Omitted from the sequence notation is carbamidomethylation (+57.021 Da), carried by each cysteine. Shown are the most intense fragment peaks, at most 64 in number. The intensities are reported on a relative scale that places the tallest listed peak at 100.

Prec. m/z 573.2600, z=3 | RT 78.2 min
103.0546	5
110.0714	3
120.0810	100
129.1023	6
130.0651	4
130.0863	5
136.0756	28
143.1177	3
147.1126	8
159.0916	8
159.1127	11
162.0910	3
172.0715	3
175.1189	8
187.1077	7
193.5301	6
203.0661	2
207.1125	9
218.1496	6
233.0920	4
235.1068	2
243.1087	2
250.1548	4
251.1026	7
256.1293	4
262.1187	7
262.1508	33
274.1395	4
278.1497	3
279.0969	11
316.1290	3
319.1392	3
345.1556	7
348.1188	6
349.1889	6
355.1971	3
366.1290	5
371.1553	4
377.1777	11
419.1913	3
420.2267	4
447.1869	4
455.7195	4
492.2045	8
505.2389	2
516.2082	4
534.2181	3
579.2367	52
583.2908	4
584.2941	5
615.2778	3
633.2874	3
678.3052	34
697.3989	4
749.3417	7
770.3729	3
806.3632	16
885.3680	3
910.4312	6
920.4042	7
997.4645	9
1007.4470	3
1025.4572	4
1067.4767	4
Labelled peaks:
  120.08 F immonium
  579.24 y5
  678.31 y6
  262.15 y2
  136.08 Y immonium
  806.36 y8
  377.18 y3
  279.10 b2
  159.11 int(SV-CO)
  175.12 y1
  492.20 y4
  251.10 a2
  187.11 int(SV)
  749.34 y7
  920.40 y9
  262.12 int(FN)
  348.12 b3-H2O
  366.13 b3
  274.14 int(SVS)
  256.13 int(SVS-H2O)
  447.19 b4-H2O
  1067.48 y10
  633.29 b6-H2O
  319.14 int(FNG)
  172.07 int(NG)
  534.22 b5-H2O
  203.07 int(DS)
  243.11 int(NGA)
Best candidate: YDSVSVFNGAVSDDSR, 99%
Chemical formula: C72H108N20O29
Intensity explained: 71%
Cleavages seen: 12 of 15
Protein match: Procollagen C-endopeptidase enhancer 1 (PCOLCE, Q15113)
Location: 215-230
Species: Homo sapiens
Neutral mass: 1716.758 Da
Order not fixed by the main ion series: Y1-D2, V4-V6

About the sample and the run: Species of origin: Homo sapiens. The sample: extract: depleted plasma, basic reversed-phase peptide fraction; fraction: 6. The proteins were cleaved with trypsin. Fragmented using HCD.